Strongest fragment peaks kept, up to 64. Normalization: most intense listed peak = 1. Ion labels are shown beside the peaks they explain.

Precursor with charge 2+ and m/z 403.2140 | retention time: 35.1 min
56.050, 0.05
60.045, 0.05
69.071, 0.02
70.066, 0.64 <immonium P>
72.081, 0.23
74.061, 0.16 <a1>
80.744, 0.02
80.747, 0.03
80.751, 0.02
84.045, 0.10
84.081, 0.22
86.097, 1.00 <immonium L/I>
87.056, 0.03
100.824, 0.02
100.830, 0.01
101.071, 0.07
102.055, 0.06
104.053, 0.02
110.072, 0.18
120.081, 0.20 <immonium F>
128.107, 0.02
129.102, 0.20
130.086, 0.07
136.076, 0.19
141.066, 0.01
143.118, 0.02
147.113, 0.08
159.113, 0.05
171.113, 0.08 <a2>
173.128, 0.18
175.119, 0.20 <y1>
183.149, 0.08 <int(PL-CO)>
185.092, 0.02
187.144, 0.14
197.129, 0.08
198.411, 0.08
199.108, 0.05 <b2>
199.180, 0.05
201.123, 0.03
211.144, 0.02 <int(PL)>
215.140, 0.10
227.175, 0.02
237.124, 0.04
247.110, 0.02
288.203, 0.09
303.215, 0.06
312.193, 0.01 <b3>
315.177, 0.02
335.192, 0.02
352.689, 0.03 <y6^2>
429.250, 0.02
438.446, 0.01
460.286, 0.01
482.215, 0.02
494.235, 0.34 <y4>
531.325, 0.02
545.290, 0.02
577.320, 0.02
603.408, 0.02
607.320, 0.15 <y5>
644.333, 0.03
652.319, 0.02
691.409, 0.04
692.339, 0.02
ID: TPLGFDR
Confidence: favoured
Also possible: none in contention

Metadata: This sample is of Schistosoma mansoni origin. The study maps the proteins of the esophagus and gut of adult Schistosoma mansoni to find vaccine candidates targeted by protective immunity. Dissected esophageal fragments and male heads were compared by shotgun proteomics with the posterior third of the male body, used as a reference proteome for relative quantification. Recorded for this sample: material: esophageal fragment; time: adult, 45 days after mouse infection. Digestion protease: trypsin.